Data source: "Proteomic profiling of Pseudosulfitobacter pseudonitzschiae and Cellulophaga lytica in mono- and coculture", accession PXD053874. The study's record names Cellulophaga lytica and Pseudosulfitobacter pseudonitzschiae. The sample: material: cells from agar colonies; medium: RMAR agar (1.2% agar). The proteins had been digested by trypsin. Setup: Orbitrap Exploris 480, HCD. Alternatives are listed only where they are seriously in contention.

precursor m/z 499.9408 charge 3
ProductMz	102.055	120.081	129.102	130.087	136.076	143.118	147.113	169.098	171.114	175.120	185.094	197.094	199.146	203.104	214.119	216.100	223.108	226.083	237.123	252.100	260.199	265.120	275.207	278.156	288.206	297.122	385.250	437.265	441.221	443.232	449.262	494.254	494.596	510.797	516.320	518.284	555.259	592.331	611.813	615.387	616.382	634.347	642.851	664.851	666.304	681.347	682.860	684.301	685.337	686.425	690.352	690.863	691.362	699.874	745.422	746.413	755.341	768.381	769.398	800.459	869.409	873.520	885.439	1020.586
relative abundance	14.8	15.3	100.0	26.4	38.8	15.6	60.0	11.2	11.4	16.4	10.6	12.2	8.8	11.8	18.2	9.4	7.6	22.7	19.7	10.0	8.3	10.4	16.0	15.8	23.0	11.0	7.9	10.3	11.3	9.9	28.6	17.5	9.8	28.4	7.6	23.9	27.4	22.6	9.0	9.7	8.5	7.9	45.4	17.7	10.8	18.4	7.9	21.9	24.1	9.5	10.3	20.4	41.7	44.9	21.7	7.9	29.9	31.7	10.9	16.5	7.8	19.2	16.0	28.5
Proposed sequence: VNTYFKENNIKK
P(correct): 0.99
Alternatives: -
PTMs: none
Monoisotopic mass: 1496.7987 Da
Matched intensity: 49%
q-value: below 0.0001
Protein match: Linoleoyl-CoA desaturase (Celly_0637, F0RB70)
Marked peaks: 129.102: y1-H2O, 147.113: y1, 642.851: y10++, 699.874: y11++, 691.362: y11-NH3++, 136.076: immonium Y, 1020.586: y8, 510.797: y8++, 130.087: y1-NH3, 592.331: y9++, 745.422: y6, 690.863: y11-H2O++, 873.520: y7, 214.119: b2, 275.207: y2, 120.081: immonium F, 102.055: immonium E, 197.094: b2-NH3, 437.265: y7++, 616.382: y5, 634.347: y10-NH3++
Apparently also in the isolation window: ENAENYMK (2+, m/z 499.72): 278.156: y2, 441.221: y3, 555.259: y4, 684.301: y5, 755.341: y6